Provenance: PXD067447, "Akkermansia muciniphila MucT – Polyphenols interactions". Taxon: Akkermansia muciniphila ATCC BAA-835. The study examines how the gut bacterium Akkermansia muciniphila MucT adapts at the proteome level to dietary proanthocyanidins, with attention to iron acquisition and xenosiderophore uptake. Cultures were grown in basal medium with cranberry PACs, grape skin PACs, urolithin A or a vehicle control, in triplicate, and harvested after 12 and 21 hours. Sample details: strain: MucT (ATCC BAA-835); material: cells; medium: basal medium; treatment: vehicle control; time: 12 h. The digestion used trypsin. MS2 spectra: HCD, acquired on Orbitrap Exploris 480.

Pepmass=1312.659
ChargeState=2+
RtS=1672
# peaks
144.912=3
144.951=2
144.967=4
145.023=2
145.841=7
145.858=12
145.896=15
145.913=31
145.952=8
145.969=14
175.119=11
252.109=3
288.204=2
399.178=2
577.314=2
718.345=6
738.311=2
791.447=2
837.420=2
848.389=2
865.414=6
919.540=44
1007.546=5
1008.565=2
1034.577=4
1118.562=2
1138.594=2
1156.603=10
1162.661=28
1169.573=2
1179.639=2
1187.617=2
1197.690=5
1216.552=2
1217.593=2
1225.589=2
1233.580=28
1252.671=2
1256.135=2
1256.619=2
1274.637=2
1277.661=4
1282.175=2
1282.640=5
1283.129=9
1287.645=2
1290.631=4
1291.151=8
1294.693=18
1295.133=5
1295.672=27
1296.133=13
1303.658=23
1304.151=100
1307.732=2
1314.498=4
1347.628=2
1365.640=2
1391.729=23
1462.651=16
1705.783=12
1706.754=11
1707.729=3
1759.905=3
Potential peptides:
- NHFYRFPGVDNDKDKTLSAMLR [firm, 99%]
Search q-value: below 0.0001; Measured neutral mass: 2623.303 Da; Order not shown by the fragments: N1-H2, Y4-R5, P7-V9, T16-L17, S18-M20
Labelled peaks: 175.119 is y1, 252.109 is b2, 288.204 is y2, 399.178 is b3, 577.314 is y5, 718.345 is b5, 791.447 is y7, 837.420 is a6, 848.389 is b6-NH3, 865.414 is b6, 919.540 is y8, 1034.577 is y9, 1118.562 is b9, 1162.661 is y10, 1216.552 is b10-NH3, 1225.589 is b21(2+), 1233.580 is b10, 1303.658 is prec-H2O(2+), 1304.151 is prec-NH3(2+), 1347.628 is b11, 1391.729 is y12, 1462.651 is b12, 1705.783 is b14, 1759.905 is y16